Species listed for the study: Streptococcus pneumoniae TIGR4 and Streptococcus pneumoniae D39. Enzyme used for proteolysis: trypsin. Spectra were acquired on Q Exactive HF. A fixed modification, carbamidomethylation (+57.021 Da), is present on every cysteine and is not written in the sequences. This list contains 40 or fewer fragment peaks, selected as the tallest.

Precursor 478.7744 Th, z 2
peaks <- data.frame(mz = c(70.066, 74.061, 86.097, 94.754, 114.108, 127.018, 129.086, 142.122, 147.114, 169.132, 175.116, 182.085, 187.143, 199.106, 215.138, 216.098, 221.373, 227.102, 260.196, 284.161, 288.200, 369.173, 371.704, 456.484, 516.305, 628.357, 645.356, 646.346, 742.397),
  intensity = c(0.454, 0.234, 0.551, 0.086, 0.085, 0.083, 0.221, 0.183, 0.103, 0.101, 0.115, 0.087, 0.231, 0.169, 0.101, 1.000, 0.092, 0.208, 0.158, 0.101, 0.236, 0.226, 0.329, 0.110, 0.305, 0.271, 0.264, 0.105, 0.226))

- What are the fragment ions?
  - y1, 175.116
- y2, 288.200
- y4, 516.305
- y5, 645.356
- y6, 742.397
- y6^2, 371.704
- b2, 215.138
- a2, 187.143
- internal TP, 199.106
- internal PE, 227.102
- imm(P), 70.066
- imm(L/I), 86.097

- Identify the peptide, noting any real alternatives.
  LTPEVEIR [98%]

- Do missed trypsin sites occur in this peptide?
  No site was missed.